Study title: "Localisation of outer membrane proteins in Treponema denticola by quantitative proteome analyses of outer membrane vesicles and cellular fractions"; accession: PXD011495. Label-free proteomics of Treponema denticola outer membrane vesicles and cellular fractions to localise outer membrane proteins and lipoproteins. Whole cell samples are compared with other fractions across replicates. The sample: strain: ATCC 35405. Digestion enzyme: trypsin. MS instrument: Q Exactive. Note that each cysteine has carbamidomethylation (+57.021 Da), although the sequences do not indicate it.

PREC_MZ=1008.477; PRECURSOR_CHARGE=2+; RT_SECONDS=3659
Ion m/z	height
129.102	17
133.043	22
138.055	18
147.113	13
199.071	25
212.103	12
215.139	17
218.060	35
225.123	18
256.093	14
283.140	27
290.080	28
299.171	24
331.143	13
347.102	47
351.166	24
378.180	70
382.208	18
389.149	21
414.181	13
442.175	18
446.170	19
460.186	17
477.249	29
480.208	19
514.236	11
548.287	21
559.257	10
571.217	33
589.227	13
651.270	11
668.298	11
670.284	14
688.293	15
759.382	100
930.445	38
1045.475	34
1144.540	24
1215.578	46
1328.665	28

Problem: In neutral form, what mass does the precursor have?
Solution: A neutral mass of 2014.939 Da follows from (m/z − 1.00728) × 2.

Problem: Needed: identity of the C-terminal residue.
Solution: Lysine [K].

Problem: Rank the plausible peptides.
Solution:
* ELGCEVIAVDGNPNAVCAK (confidence 99%)

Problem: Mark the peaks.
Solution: y1-18 (129.102), immonium C(cam) (133.043), y1 (147.113), internal NP (212.103), a2 (215.139), internal GC (218.060), b2-18 (225.123), internal PNA (283.140), internal CE (290.080), internal LGC (331.143), internal GCE (347.102), y3 (378.180), internal PNAV (382.208), internal CEV (389.149), b4-18 (442.175), internal GCEV (446.170), b4 (460.186), y4 (477.249), y10-18(2+) (514.236), y5 (548.287), b5-18 (571.217), b5 (589.227), b6-18 (670.284), b6 (688.293), y7 (759.382), y9 (930.445), y10 (1045.475), y11 (1144.540), y12 (1215.578), y13 (1328.665)

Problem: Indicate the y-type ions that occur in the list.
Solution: y1, y3, y4, y5, y7, y9, y10, y11, y12 and y13.